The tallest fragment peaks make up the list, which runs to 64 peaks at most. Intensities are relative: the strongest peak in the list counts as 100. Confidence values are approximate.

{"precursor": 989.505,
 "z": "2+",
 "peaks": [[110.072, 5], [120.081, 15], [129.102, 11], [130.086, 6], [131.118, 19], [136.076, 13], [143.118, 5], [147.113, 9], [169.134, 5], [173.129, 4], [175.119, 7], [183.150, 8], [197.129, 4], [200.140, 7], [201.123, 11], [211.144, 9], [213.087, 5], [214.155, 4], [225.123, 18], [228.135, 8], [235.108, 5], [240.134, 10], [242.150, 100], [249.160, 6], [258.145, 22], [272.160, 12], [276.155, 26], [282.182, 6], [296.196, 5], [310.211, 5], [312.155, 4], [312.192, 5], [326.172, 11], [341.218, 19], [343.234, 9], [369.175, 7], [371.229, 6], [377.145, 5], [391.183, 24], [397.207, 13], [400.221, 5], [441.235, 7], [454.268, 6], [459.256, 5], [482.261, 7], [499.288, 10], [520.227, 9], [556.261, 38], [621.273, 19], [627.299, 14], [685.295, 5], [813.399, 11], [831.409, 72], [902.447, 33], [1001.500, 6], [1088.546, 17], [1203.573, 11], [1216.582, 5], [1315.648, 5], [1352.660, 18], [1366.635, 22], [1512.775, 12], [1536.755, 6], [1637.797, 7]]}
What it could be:
1. IQVTGIYDSVAPLTEN[Deamidated]EK (0.99)
Modified residues: deamidation on N16; Matched intensity: 73%; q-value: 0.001; Observed mass: 1976.995 Da
Explained peaks:
* 129.102 = y1-H2O
* 130.086 = y1-NH3
* 136.076 = Imm-Y
* 147.113 = y1
* 173.129 = VT-CO internal
* 183.150 = PL-CO internal
* 200.140 = QV-CO internal
* 201.123 = VT internal
* 211.144 = PL internal
* 214.155 = a2
* 225.123 = b2-NH3
* 228.135 = QV internal
* 242.150 = b2
* 258.145 = y2-H2O
* 272.160 = TGI internal
* 276.155 = y2
* 282.182 = APL internal
* 312.192 = PLT internal
* 341.218 = b3
* 371.229 = VTGI internal
* 391.183 = y3
* 441.235 = PLTE internal
* 482.261 = b5-NH3
* 499.288 = b5
* 520.227 = y4
* 556.261 = PLTEN[Deamidated] internal
* 621.273 = y5
* 813.399 = y7-H2O
* 831.409 = y7
* 902.447 = y8
* 1088.546 = y10
* 1203.573 = y11
* 1366.635 = y12
* 1536.755 = y14
* 1637.797 = y15

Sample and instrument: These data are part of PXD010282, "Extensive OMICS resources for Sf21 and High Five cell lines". Species in the dataset: Spodoptera frugiperda and Trichoplusia ni. Conditions of this sample: strain: Sf21; material: cells; extract: tryptic peptides, high pH reversed-phase prefractionated; method: MaxQuant Andromeda peak list, HCD FTMS. Proteolytic enzyme: trypsin. Where isotope peaks gave a fragment's charge, it was converted to its singly charged m/z.